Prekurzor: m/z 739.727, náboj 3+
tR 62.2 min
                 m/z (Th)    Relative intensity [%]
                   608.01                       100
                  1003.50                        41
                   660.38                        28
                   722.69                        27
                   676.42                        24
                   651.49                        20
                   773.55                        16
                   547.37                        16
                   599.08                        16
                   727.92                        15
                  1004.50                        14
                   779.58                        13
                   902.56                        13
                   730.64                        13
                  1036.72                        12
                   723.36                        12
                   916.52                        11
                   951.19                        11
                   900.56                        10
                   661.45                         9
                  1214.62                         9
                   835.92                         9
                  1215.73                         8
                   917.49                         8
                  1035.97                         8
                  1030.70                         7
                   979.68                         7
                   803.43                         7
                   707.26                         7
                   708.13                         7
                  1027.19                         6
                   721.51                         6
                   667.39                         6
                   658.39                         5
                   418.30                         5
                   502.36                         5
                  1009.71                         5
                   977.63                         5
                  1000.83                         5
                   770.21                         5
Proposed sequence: KAPVYDELSPSQELLETGIK
Match confidence: firm
Alternative assignments: none found
Share of listed intensity explained: 78%
Backbone bonds with an ion: 12 of 19
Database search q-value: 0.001
Fragment ions: 418.30 is y4; 502.36 is b9++; 547.37 is y5; 599.08 is y11-H2O++; 608.01 is y11++; 651.49 is y12++; 658.39 is b12++; 660.38 is y6; 661.45 is y6 M+1; 722.69 is b13++; 773.55 is y7; 779.58 is b14++; 803.43 is b7; 835.92 is b15++; 900.56 is b16++; 902.56 is y8; 916.52 is b8; 917.49 is b8 M+1; 951.19 is b17++; 979.68 is b18++; 1003.50 is b9; 1004.50 is b9 M+1; 1009.71 is y18++; 1027.19 is b19-H2O++; 1030.70 is y9; 1214.62 is y11; 1215.73 is y11 M+1

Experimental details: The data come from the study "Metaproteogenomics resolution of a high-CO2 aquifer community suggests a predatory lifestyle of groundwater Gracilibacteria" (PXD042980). Metaproteogenomics of a high-CO2 cold-water geyser groundwater community enriched in Gracilibacteria, sampled over a 12-day time series. Groundwater was sequentially filtered onto 0.2-µm and 0.1-µm filters; metaproteomes were measured for a time series of 0.2-µm filters, pooled size fractions and a bulk 0.1-µm filter to infer Gracilibacteria lifestyle from expressed proteins. Sample conditions: organism: groundwater microbial community; material: filtered groundwater biomass; setting: high-CO2 cold-water geyser groundwater; extract: SDS protein extract, in-gel tryptic digest. The protease used was trypsin. These are CID spectra acquired on LTQ Orbitrap Elite. Expect fragment mass errors of up to 0.5 m/z.